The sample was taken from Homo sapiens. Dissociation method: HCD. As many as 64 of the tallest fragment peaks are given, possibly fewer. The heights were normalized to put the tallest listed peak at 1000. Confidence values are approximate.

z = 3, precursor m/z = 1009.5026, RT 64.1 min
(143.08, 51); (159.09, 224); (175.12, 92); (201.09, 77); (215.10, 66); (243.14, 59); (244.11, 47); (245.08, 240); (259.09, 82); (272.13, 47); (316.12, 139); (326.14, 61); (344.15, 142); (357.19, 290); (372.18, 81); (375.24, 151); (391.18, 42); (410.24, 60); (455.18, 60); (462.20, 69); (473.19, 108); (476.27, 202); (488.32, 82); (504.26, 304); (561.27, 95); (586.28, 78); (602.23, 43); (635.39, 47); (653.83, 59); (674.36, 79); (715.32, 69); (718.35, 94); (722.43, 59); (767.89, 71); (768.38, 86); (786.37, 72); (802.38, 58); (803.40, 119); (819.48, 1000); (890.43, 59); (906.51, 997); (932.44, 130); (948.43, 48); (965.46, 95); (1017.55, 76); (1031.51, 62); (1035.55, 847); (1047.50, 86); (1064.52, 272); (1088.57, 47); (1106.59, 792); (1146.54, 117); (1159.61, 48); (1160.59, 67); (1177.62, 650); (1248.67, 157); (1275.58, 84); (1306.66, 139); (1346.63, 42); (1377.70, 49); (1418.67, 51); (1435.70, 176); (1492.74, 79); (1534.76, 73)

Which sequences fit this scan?
IGWFPSNYVLEEVDEAAAESPSFLSLR - confident

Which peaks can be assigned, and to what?
y7 = 819.48; y8 = 906.51; y9 = 1035.55; y10 = 1106.59; b4 = 504.26; b3 = 357.19; b9 = 1064.52; int. DE = 245.08; imm W = 159.09; a4 = 476.27; b12 = 1435.70; y12 = 1248.67; y3 = 375.24; int. EVD = 344.15; int. DEA = 316.12; b11 = 1306.66; int. EEVD = 473.19; b8 = 965.46; int. PSNYV = 561.27; y1 = 175.12; b9-NH3 = 1047.50; int. EE = 259.09; y4 = 488.32; int. LEE = 372.18; y14 = 1492.74; int. EA = 201.09; y9-H2O = 1017.55; b13 = 1534.76; int. PSNY = 462.20; b10-NH3 = 1160.59; int. VD = 215.10; int. EVD-H2O = 326.14; y7^2 = 410.24; int. LE = 243.14; y6 = 722.43; b12-NH3 = 1418.67; int. AA = 143.08; y13 = 1377.70; b8-NH3 = 948.43; b10-H2O = 1159.61; y5 = 635.39; int. EAA = 272.13; int. GW = 244.11; y10-H2O = 1088.57; int. GWF = 391.18

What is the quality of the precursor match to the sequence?
Referenced to the computed m/z of 1009.4976, the error is +5.0 ppm.

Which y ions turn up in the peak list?
y1, y3, y4, y5, y6, y7, y8, y9, y10, y12, y13 and y14.

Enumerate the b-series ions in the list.
b3, b4, b8, b9, b11, b12 and b13.